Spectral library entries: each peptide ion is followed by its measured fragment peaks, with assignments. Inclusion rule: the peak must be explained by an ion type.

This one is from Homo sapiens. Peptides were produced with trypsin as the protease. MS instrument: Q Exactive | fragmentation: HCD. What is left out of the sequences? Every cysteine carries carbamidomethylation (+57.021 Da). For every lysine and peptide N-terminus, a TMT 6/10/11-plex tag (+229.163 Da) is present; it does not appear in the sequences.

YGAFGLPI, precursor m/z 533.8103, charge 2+
120.081 5 imm(F)
229.154 100 y2
230.170 21 tag ion
365.238 7 a1
393.233 12 b1
422.260 1 a2
450.254 20 b2
493.297 18 a3
521.292 40 b3
640.366 17 a4
668.360 39 b4
697.386 6 a5
725.381 69 b5
810.470 22 a6
838.465 5 b6
Chance of being right: 99%

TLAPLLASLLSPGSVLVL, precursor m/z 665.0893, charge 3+
132.102 2 y1
155.081 4 int PG
185.091 2 int SP
213.159 3 y2-H2O
224.103 13 int SPG-H2O
231.170 4 y2
242.113 18 int SPG
254.149 11 int LAS-H2O
272.160 3 int LAS
300.192 3 int SVL
331.218 3 b1
341.181 14 int PGSV
444.302 12 b2
454.265 6 int PGSVL
515.338 65 b3
725.475 100 b5
838.562 20 b6
909.595 6 b7
978.613 22 b8-H2O
996.632 9 b8
Chance of being right: 99%

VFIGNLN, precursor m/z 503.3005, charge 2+
120.081 4 imm(F)
133.061 28 y1
172.072 7 int GN
229.118 4 y2-NH3
230.170 29 tag ion
246.145 5 y2
301.244 24 a1
329.239 64 b1
448.312 10 a2
476.307 100 b2
561.396 12 a3
589.391 41 b3
618.416 1 a4
646.413 54 b4
732.461 29 a5
760.455 57 b5
Chance of being right: 98%

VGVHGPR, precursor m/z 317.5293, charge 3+
155.081 7 int GP
158.092 8 y1-NH3
167.093 2 int HG-CO
175.119 34 y1
195.088 8 int HG
230.170 56 tag ion
233.630 22 y4^2+
255.145 6 y2-NH3
272.172 12 y2
294.156 2 int GVH
301.244 17 a1
311.182 1 y3-H2O
311.698 1 b4^2+
312.167 10 y3-NH3
329.193 61 y3
329.238 28 b1
358.266 7 a2
386.260 100 b2
449.225 6 y4-NH3
457.334 43 a3
466.252 17 y4
485.329 41 b3
622.342 5 y6
Chance of being right: 99%

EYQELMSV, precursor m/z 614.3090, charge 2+
136.076 6 imm(Y)
187.108 4 y2-H2O
191.085 4 int MS-CO
205.118 20 y2
217.135 2 int LM-CO
219.080 5 int MS
230.170 20 tag ion
245.129 1 int LM
292.130 2 int YQ
318.148 2 y3-H2O
331.218 5 a1
359.213 21 b1
494.281 6 a2
504.266 1 b2-H2O
522.276 24 b2
622.339 9 a3
650.335 41 b3
751.382 25 a4
762.350 2 b4-NH3
779.377 100 b4
864.466 9 a5
875.439 1 b5-NH3
892.461 25 b5
1023.503 2 b6
Chance of being right: 99%

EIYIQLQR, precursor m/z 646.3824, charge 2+
136.076 15 imm(Y)
158.093 13 y1-NH3
175.119 72 y1
230.170 76 tag ion
286.151 15 y2-NH3
303.178 8 y2
331.218 27 a1
359.213 52 b1
399.235 7 y3-NH3
405.213 6 int YIQ
416.261 10 y3
444.301 12 a2
472.296 46 b2
544.320 8 y4
607.366 7 a3
617.349 5 b3-H2O
635.360 100 b3
657.404 7 y5
720.448 10 a4
748.445 49 b4
820.468 24 y6
848.509 6 a5
876.503 46 b5
933.552 35 y7
989.586 8 b6
Chance of being right: 99%